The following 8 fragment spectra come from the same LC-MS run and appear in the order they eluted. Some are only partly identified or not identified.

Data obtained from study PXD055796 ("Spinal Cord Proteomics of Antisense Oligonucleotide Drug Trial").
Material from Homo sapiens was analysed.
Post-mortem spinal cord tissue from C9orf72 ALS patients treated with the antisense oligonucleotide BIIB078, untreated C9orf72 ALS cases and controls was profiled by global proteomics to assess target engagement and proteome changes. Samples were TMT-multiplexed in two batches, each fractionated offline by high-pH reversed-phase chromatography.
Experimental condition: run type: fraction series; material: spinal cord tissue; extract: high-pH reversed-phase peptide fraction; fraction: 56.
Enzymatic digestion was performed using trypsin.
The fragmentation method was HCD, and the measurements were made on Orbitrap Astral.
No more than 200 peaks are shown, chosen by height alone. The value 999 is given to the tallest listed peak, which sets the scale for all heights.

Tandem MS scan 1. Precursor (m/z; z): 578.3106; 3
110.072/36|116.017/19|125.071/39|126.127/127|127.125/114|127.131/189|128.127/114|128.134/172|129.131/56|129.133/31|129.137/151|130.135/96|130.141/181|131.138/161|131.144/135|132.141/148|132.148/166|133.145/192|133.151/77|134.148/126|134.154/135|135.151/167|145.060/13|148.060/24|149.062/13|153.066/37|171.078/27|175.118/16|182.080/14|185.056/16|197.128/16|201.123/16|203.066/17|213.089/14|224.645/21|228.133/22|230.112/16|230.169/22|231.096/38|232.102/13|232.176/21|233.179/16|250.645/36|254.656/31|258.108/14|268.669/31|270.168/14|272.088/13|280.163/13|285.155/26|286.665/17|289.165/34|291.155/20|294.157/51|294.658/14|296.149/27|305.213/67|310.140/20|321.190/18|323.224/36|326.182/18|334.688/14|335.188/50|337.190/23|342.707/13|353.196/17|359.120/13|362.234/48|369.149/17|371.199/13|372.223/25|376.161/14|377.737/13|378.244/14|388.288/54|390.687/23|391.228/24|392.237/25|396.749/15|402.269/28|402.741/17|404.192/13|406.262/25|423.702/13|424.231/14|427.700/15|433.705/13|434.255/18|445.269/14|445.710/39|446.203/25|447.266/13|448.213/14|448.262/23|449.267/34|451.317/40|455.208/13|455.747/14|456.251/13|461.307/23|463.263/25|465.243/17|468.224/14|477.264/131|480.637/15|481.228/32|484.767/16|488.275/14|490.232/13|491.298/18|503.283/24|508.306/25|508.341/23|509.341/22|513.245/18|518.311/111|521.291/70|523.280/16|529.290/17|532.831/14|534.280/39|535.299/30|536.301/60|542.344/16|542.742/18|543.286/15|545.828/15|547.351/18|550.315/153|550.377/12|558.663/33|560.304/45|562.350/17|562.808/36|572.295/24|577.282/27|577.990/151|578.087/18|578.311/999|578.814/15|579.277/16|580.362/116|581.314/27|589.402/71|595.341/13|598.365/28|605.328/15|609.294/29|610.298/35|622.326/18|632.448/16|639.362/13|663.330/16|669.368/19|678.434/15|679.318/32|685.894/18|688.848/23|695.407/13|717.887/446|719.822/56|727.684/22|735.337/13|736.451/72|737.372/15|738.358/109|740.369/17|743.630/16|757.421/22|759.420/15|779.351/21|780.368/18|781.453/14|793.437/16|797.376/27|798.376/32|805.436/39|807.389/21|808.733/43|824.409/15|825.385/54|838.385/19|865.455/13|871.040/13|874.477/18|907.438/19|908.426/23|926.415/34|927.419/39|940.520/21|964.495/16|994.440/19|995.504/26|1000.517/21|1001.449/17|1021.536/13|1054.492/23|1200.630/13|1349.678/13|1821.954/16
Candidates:
  (tmtpro)-GSSSDSTAGVK(tmtpro)E - confident
Monoisotopic mass: 1731.9136 Da
Intensity explained: 49%
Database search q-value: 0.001
Peak annotations: 126.127 [tag reporter], 127.125 [tag reporter], 127.131 [tag reporter], 128.127 [tag reporter], 128.134 [tag reporter], 129.131 [tag reporter], 129.133 [tag reporter], 129.137 [tag reporter], 130.135 [tag reporter], 130.141 [tag reporter], 131.138 [tag reporter], 131.144 [tag reporter], 132.141 [tag reporter], 132.148 [tag reporter], 133.145 [tag reporter], 133.151 [tag reporter], 134.148 [tag reporter], 134.154 [tag reporter], 135.151 [tag reporter], 148.060 [y(1)], 305.213 [whole tag], 362.234 [b(1)], 449.267 [b(2)], 508.306 [a(3)], 536.301 [b(3)], 562.350 [y(2)-H2O], 578.311 [precursor+++], 580.362 [y(2)], 605.328 [b(4)-H2O], 736.451 [y(4)], 738.358 [b(5)], 793.437 [b(11)++], 807.389 [b(6)-H2O], 825.385 [b(6)], 908.426 [b(7)-H2O], 1054.492 [b(9)]

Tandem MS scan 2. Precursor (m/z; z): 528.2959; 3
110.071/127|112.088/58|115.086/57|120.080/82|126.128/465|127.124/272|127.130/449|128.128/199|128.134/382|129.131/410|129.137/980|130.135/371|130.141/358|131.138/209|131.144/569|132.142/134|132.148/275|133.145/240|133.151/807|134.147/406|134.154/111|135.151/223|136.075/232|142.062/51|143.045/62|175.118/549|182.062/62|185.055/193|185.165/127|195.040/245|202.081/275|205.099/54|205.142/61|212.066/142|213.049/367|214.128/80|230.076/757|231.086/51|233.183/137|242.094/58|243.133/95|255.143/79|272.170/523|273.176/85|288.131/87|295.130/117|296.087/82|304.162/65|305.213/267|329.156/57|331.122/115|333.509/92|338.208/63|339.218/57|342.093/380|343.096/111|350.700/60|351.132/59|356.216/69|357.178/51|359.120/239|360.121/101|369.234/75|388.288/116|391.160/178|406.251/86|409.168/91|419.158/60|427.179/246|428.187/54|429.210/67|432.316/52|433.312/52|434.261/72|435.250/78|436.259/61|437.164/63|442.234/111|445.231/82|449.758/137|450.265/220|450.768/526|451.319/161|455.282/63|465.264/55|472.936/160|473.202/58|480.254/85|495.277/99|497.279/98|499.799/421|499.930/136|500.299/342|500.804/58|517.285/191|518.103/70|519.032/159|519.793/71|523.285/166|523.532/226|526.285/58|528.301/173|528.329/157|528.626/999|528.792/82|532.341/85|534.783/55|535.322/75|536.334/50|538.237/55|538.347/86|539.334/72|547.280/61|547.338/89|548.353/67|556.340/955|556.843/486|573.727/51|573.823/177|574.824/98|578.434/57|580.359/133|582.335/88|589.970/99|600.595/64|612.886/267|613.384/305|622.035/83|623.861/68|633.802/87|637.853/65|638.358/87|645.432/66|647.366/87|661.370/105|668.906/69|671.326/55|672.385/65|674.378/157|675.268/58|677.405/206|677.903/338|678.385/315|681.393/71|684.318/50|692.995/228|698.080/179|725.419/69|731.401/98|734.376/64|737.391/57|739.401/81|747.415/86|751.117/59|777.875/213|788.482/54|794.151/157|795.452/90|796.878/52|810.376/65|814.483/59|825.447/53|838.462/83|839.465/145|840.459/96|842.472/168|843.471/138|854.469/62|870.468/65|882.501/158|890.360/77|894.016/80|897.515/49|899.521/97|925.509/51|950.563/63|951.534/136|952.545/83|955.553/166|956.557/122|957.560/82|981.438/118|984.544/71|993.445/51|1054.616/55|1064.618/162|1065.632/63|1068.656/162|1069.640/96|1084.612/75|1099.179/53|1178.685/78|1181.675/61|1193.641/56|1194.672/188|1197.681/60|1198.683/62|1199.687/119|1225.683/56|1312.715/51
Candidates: unidentified

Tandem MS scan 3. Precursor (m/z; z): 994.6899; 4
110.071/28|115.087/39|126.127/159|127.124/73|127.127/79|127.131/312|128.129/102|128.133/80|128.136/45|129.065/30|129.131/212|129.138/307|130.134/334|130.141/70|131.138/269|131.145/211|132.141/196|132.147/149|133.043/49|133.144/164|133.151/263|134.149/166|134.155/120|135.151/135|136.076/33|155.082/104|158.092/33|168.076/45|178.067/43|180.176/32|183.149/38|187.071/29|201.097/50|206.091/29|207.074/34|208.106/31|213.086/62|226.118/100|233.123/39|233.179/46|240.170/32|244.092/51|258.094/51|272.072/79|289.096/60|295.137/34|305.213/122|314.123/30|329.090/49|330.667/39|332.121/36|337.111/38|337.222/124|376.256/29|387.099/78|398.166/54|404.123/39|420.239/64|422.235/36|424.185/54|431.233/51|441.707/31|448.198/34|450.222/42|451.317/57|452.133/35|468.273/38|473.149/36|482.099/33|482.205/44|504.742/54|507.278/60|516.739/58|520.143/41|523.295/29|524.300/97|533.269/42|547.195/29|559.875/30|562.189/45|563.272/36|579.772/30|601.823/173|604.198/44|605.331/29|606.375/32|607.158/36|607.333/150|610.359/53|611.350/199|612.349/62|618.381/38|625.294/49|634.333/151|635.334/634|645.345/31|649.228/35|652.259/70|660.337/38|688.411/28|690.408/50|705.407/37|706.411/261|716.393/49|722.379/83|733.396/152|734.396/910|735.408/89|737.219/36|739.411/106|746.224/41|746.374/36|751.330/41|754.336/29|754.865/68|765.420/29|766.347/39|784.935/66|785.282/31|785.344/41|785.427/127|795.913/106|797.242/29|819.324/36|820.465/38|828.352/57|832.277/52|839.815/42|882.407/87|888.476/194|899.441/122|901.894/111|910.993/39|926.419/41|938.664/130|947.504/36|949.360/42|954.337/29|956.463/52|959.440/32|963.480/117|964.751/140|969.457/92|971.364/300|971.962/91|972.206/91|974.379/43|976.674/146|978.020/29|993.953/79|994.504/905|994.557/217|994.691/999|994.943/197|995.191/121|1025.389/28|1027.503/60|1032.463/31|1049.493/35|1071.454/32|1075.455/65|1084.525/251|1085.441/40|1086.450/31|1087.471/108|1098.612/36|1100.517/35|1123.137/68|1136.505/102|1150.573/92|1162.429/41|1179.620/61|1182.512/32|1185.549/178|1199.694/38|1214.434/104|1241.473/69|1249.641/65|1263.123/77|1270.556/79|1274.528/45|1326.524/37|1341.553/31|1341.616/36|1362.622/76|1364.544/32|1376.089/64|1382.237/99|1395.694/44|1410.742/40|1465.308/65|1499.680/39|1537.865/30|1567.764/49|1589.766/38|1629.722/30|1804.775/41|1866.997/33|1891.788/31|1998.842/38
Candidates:
  (tmtpro)-DSQVPGPIGC(cam)NC(cam)DPQGSVSSQC(cam)DAAGQC(cam)QC(cam)K(tmtpro) - fairly confident
Monoisotopic mass: 3974.7571 Da
Intensity explained: 47%
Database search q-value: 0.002
Peak annotations: 126.127 [tag reporter], 127.124 [tag reporter], 127.127 [tag reporter], 127.131 [tag reporter], 128.129 [tag reporter], 128.133 [tag reporter], 128.136 [tag reporter], 129.131 [tag reporter], 129.138 [tag reporter], 130.134 [tag reporter], 130.141 [tag reporter], 131.138 [tag reporter], 131.145 [tag reporter], 132.141 [tag reporter], 132.147 [tag reporter], 133.043 [imm C(cam)], 133.144 [tag reporter], 133.151 [tag reporter], 134.149 [tag reporter], 134.155 [tag reporter], 135.151 [tag reporter], 305.213 [whole tag], 398.166 [int. DPQG], 404.123 [int. QC(cam)D], 420.239 [b(1)], 441.707 [y(4)-NH3++], 450.222 [y(4)++], 451.317 [y(1)], 507.278 [b(2)], 607.333 [a(3)], 611.350 [y(2)], 612.349 [y(2) 13C], 635.334 [b(3)], 716.393 [b(4)-H2O], 722.379 [y(3)-NH3], 734.396 [b(4)], 739.411 [y(3)], 751.330 [y(10)++], 882.407 [y(4)-NH3], 888.476 [b(6)], 899.441 [y(4)], 994.691 [precursor++++], 994.943 [precursor++++ 13C], 995.191 [precursor++++ 13C2], 1027.503 [y(5)], 1084.525 [y(6)], 1098.612 [b(8)], 1136.505 [y(18)++], 1341.616 [y(9)], 1589.766 [b(12)], 1629.722 [y(11)]

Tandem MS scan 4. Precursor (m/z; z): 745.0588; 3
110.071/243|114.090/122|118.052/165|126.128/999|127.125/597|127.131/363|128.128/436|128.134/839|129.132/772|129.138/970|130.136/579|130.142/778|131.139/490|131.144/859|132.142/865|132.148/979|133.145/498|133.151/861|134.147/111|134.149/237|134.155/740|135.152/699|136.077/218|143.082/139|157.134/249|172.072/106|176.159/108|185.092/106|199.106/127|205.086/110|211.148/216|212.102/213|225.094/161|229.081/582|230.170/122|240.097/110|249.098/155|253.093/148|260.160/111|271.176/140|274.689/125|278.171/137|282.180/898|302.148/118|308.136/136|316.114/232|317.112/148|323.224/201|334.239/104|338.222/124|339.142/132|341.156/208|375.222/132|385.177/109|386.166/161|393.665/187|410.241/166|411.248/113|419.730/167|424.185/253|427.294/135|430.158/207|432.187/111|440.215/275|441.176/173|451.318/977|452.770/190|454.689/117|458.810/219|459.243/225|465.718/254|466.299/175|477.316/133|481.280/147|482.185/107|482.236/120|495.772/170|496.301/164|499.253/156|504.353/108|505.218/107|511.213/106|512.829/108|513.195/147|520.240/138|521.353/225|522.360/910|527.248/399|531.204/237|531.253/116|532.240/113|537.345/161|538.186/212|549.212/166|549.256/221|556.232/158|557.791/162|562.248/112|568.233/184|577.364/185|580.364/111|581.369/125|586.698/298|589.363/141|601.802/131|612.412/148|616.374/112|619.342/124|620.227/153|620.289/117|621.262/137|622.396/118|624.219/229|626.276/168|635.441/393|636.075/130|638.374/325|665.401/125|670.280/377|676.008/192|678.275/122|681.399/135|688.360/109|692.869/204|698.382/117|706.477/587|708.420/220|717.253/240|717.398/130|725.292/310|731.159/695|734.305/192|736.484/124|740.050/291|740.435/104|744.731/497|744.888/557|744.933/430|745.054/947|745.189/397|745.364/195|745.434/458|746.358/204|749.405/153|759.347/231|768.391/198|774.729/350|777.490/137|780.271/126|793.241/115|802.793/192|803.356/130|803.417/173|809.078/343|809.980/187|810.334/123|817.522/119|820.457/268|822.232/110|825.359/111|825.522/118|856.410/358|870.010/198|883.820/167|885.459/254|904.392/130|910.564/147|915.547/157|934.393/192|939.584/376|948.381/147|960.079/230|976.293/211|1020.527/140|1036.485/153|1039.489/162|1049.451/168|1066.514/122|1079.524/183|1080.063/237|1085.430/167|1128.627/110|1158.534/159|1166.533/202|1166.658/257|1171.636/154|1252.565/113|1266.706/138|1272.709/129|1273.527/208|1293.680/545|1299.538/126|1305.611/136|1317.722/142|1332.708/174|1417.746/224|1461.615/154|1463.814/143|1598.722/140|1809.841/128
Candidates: no reliable match

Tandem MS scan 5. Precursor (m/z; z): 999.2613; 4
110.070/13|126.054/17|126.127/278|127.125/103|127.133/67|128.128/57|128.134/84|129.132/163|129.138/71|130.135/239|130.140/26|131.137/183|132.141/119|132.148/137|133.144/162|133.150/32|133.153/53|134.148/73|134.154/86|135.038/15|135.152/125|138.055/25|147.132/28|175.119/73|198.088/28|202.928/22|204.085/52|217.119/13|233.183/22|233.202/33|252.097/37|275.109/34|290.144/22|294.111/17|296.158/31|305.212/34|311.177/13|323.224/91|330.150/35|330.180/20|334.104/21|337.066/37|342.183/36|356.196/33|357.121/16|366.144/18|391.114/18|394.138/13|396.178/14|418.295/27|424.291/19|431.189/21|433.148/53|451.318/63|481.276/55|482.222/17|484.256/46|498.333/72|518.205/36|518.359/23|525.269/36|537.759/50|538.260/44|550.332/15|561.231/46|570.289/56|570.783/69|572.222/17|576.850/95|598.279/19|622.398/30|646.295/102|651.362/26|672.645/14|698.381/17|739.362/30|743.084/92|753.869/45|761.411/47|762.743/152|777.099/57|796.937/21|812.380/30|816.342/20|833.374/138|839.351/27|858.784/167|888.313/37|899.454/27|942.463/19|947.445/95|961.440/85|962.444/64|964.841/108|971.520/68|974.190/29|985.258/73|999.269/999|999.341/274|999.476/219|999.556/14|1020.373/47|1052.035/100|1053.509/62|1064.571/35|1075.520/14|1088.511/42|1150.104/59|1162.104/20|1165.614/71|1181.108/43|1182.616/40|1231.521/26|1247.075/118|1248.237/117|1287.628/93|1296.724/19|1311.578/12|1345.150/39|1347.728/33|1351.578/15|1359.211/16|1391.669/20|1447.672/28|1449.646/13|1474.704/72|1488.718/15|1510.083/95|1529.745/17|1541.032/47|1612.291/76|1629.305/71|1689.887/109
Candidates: no reliable match

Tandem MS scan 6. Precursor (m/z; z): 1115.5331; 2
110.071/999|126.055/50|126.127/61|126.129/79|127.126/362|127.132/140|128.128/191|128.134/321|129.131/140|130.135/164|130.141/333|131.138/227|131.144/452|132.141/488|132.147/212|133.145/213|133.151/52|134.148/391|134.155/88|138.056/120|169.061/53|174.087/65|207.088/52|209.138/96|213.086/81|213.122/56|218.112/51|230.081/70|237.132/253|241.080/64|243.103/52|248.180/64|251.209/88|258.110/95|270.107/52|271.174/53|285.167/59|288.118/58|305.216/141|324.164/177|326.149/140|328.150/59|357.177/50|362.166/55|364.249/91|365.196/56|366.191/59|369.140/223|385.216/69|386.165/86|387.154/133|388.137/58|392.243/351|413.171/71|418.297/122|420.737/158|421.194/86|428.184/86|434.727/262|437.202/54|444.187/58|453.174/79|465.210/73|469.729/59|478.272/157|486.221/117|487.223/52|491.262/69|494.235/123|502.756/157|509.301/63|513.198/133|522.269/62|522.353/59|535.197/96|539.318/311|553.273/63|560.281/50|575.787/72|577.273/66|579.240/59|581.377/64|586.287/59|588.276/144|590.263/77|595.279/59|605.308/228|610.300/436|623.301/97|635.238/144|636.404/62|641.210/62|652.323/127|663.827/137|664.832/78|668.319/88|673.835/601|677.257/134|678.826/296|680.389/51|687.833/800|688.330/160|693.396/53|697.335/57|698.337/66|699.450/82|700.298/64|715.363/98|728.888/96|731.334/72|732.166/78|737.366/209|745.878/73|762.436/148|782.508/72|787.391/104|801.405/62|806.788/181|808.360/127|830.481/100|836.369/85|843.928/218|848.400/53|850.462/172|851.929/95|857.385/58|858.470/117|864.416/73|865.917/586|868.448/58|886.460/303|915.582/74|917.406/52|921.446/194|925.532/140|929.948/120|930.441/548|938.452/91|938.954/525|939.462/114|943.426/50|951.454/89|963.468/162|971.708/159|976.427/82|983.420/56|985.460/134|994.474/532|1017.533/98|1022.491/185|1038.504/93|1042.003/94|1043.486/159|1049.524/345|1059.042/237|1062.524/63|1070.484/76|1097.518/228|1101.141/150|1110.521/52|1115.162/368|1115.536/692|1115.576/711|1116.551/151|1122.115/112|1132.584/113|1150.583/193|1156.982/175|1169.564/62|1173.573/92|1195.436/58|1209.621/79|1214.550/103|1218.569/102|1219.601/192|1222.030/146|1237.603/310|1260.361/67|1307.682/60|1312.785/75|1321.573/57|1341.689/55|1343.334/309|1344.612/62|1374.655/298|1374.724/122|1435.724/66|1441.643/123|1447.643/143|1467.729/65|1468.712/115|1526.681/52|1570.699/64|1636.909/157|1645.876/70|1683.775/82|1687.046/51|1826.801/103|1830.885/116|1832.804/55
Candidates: unassigned

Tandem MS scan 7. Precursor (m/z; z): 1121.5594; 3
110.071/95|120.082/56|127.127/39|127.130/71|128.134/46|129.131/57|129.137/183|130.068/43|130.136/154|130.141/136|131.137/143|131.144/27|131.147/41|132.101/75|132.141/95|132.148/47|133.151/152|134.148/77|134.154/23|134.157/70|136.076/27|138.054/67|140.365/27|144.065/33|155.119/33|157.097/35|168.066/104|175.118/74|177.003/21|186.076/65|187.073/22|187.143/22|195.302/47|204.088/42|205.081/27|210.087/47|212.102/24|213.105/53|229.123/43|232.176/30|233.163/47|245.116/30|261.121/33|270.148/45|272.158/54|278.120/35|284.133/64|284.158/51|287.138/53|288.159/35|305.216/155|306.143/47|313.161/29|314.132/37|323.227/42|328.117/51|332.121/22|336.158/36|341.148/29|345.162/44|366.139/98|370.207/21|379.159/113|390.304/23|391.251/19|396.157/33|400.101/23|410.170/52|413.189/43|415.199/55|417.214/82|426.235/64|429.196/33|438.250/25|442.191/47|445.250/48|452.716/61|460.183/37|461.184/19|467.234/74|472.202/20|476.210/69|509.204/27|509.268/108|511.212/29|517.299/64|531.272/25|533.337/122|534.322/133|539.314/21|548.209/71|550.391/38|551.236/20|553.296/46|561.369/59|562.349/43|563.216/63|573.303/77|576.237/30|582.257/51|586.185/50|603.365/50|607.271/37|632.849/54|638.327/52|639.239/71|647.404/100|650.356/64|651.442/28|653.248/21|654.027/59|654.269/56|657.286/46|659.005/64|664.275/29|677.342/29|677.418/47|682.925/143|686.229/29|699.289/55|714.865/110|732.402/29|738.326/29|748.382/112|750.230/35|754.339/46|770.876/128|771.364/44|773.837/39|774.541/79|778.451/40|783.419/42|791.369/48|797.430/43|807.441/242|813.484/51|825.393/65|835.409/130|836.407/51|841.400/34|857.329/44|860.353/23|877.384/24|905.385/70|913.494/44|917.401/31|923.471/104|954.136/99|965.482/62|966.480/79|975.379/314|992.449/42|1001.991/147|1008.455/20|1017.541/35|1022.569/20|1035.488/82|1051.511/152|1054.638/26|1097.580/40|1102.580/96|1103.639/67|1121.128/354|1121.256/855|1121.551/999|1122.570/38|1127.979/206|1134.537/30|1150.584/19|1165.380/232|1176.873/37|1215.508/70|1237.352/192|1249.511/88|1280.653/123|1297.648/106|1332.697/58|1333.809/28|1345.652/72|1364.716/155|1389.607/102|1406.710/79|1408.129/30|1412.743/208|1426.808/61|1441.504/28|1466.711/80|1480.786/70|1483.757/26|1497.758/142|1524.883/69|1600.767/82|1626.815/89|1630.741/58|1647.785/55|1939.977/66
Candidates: not identified

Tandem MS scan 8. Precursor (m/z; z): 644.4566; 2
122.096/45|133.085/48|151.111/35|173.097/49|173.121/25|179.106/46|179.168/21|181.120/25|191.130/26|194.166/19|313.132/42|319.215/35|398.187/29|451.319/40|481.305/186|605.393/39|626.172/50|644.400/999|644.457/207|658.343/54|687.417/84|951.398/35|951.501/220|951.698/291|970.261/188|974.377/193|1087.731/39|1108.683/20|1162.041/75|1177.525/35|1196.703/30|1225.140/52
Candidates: no confident match